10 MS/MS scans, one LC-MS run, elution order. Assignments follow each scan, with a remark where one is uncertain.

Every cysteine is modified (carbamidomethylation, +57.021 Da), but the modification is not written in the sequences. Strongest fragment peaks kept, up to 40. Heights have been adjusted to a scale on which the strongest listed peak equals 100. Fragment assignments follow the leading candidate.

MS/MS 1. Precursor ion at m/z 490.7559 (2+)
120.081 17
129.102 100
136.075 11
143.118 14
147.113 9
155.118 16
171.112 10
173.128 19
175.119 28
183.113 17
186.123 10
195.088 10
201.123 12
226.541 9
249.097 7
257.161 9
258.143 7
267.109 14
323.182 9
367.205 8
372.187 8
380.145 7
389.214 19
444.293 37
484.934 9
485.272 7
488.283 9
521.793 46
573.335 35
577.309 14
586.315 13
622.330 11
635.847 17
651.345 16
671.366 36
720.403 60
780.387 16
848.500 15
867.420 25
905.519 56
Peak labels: y1 (147.113), y3 (389.214), y4 (488.283), y5 (651.345), y6 (780.387), y7 (867.420), b2 (201.123), y1-H2O (129.102), y2-H2O (257.161), y2-NH3 (258.143), y3-NH3 (372.187), b2-H2O (183.113), a2 (173.128), internal SEY (380.145), imm Y (136.075)
Top candidate: LSEYVNQK
Confidence in the match: very high
Formula: C43H69N11O15
Precursor error: -0.2 ppm
Order not fixed by the main ion series: N6-Q7
Likely co-fragmented peptide: KAVEHGKFEGLVR (3+, m/z 490.61): y1 (175.119), y4 (444.293), y5 (573.335), b6 (622.330), y6 (720.403), y7 (848.500), y8 (905.519)

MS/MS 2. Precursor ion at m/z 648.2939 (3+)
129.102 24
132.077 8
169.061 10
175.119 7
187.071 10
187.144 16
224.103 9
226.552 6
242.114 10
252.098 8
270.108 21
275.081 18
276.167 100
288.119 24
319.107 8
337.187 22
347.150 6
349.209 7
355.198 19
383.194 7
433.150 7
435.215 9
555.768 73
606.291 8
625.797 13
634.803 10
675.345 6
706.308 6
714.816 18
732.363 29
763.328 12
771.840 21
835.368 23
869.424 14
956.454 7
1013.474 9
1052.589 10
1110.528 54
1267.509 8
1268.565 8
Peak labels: y1 (175.119), y2 (276.167), y6 (675.345), y7 (732.363), y8 (869.424), y8^2 (435.215), y9 (956.454), y10 (1013.474), y11 (1110.528), y11^2 (555.768), y12^2 (606.291), y13^2 (634.803), y14^2 (714.816), y15^2 (771.840), b2 (187.071), b3 (288.119), y13-H2O^2 (625.797), y14-NH3^2 (706.308), y15-NH3^2 (763.328), b2-H2O (169.061), b3-H2O (270.108), b4-H2O (383.194), internal PGS-H2O (224.103), internal PGS (242.114), internal NC (275.081), internal CGT (319.107), internal NCGT (433.150)
Top candidate: EGTINCGTPGSHGGNLDTR
Confidence in the match: very high
Formula: C76H123N27O31S
Precursor error: -0.0 ppm
Order not fixed by the main ion series: E1-G2, G14-D17

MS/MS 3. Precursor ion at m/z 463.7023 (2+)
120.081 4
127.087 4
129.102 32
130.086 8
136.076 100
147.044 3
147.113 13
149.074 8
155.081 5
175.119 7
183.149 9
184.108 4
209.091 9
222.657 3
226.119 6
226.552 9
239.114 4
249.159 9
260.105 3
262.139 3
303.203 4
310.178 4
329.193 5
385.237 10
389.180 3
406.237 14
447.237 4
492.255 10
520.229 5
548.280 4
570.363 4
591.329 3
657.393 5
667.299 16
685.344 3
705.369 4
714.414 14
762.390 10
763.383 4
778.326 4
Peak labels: y1 (175.119), y4 (520.229), y5 (667.299), b2 (260.105), y6-NH3 (778.326), imm F (120.081)
Top candidate: MQFANCR
Confidence in the match: high
Formula: C37H59N13O11S2
Precursor error: +0.2 ppm
Order not fixed by the main ion series: M1-Q2, A4-C6
Likely co-fragmented peptide: YGNVYGPR (2+, m/z 463.23): y3 (329.193), y4 (492.255), y5 (591.329), y6 (705.369), y7 (762.390)

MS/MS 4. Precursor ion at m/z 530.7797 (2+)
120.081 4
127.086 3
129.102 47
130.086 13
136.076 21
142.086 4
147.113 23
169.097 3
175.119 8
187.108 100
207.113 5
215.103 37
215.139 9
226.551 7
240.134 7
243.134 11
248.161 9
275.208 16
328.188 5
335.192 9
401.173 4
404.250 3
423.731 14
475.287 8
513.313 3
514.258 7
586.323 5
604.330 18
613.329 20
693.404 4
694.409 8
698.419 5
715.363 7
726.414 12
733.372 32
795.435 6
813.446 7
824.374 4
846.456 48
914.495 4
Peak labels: y1 (147.113), y2 (275.208), y3 (404.250), y4 (475.287), y5 (604.330), y6 (733.372), y7 (846.456), y7^2 (423.731), b2 (215.103), b3 (328.188), y1-H2O (129.102), y1-NH3 (130.086), y5-H2O (586.323), y6-H2O (715.363), a2 (187.108), internal LE-CO (215.139), internal LE (243.134)
Top candidate: DVLEEAEKK
Confidence in the match: very high
Formula: C45H77N11O18
Precursor error: +0.0 ppm
Order not fixed by the main ion series: D1-V2
Likely co-fragmented peptide: REDLVISTK (2+, m/z 530.80): y2 (248.161), y3 (335.192), b4 (514.258), b5 (613.329), b6 (726.414), b7 (813.446), b8 (914.495)

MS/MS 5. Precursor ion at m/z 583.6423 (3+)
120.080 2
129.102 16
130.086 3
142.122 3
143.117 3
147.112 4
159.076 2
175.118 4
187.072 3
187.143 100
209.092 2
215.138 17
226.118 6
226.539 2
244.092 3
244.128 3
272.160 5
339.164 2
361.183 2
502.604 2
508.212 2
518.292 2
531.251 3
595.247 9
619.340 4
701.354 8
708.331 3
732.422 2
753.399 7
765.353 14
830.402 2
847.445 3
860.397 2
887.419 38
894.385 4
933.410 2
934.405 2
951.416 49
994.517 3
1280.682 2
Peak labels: y1 (147.112), y5 (518.292), y6 (619.340), y7 (732.422), y8 (847.445), y9 (994.517), y12 (1280.682), y14^2 (753.399), y14^3 (502.604), b2 (244.128), y1-H2O (129.102), y1-NH3 (130.086), b2-H2O (226.118), imm F (120.080)
Top candidate: KDPQTGKFDLTGQSVK
Confidence in the match: high
Formula: C76H125N21O26
Precursor error: -3.1 ppm
Order not fixed by the main ion series: K1-D2, P3-Q4, T5-K7, G12-V15
Likely co-fragmented peptide: TIGEGLSM[+15.9949]GER (2+, m/z 583.28): y1 (175.118), b2 (215.138), b3 (272.160), y3 (361.183), y5 (595.247), y6 (708.331), y7 (765.353), y9 (951.416)

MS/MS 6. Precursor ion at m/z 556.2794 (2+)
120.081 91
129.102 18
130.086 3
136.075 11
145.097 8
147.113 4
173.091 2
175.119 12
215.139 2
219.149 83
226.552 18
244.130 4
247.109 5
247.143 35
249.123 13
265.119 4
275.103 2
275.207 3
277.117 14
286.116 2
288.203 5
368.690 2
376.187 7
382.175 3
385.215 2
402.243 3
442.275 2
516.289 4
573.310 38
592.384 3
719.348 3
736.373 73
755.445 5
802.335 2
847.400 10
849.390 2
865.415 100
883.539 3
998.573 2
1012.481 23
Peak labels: y1 (175.119), y2 (288.203), y3 (402.243), y4 (516.289), y5 (573.310), y6 (736.373), y6^2 (368.690), y7 (865.415), y8 (1012.481), b2 (247.143), b3 (376.187), y3-NH3 (385.215), y6-NH3 (719.348), y7-H2O (847.400), a2 (219.149), internal FE-CO (249.123), internal FE (277.117), internal GNN (286.116), imm F (120.081), imm Y (136.075)
Top candidate: VFEYGNNIR
Confidence in the match: very high
Formula: C50H74N14O15
Precursor error: -1.4 ppm
Order not fixed by the main ion series: none

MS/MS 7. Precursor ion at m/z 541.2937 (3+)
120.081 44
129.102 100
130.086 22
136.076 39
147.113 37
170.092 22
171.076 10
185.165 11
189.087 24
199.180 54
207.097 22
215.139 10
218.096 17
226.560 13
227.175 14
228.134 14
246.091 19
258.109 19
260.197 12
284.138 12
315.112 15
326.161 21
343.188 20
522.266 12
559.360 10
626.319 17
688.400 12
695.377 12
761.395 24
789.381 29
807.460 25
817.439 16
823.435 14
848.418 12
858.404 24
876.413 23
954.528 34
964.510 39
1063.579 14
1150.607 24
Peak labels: y1 (147.113), y5 (559.360), y6 (688.400), y7 (817.439), y8 (964.510), y9 (1063.579), y10 (1150.607), b2 (227.175), y1-H2O (129.102), y1-NH3 (130.086), a2 (199.180), imm F (120.081)
Top candidate: IINMSVFEEGNIKK
Confidence in the match: very high
Formula: C72H120N18O22S
Precursor error: +2.9 ppm
Order not fixed by the main ion series: N3-M4, G10-K13

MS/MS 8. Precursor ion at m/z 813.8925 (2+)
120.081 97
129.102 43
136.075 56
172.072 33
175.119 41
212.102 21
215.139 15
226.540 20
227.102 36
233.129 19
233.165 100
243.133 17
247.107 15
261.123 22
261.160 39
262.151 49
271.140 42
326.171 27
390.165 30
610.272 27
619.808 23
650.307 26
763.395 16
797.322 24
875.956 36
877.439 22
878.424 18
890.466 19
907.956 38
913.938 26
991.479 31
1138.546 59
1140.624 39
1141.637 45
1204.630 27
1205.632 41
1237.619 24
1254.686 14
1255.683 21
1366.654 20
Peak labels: y1 (175.119), y2 (262.151), y6 (650.307), y7 (763.395), y8 (877.439), y9 (991.479), y10 (1138.546), y11 (1237.619), y12 (1366.654), b2 (261.123), b3 (390.165), a2 (233.129), internal PEV (326.171), imm F (120.081), imm Y (136.075)
Top candidate: YPEVFNNLTTADSR
Confidence in the match: very high
Formula: C71H107N19O25
Precursor error: +1.2 ppm
Order not fixed by the main ion series: Y1-P2, T9-D12

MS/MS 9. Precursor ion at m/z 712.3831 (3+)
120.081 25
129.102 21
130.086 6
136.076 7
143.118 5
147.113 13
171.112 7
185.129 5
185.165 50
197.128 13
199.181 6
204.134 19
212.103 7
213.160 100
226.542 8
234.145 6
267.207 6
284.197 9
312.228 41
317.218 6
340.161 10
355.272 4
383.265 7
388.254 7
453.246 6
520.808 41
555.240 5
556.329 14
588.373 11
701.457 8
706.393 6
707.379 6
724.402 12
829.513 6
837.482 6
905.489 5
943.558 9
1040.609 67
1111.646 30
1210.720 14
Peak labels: y1 (147.113), y2 (234.145), b5 (555.240), y1-H2O (129.102), y1-NH3 (130.086), a2 (197.128), precursor-H2O^3 (706.393)
Top candidate: [-17.0265]-QINDTLGHDKGDLAIITLSK
Confidence in the match: low
Likely co-fragmented peptide: VLVAPNQLSLAIGK (2+, m/z 711.94): y2 (204.134), b2 (213.160), b3 (312.228), y3 (317.218), b4 (383.265), y4 (388.254), y6 (588.373), y7 (701.457), y8 (829.513), y9 (943.558), y10 (1040.609), y11 (1111.646), y12 (1210.720)

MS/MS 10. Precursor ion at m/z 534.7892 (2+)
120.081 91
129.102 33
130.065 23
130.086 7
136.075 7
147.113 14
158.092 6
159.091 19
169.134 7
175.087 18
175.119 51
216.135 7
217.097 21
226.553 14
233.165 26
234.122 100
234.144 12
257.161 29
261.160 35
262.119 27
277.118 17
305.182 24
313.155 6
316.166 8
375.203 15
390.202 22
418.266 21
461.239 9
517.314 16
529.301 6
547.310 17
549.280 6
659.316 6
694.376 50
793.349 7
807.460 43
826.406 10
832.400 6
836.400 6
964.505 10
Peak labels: y1 (147.113), y2 (234.144), y3 (305.182), y4 (418.266), y5 (547.310), y6 (694.376), y7 (807.460), b2 (262.119), b3 (375.203), y1-H2O (129.102), y1-NH3 (130.086), y2-H2O (216.135), y5-H2O (529.301), a2 (234.122), internal FL-CO (233.165), internal FL (261.160), internal FE (277.118), internal LFE (390.202), internal FELA (461.239), imm F (120.081)
Top candidate: NFLFELASK
Confidence in the match: very high
Formula: C51H77N11O14
Precursor error: -1.2 ppm
Order not fixed by the main ion series: N1-F2

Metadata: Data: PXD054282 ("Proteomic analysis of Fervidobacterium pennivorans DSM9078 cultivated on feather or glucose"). Organism: Fervidobacterium pennivorans DSM 9078. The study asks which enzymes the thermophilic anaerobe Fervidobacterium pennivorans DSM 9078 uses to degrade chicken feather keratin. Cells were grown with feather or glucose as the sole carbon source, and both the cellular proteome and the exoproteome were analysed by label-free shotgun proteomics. The enzyme used for digestion was trypsin. Instrument for these spectra: Orbitrap Exploris 480.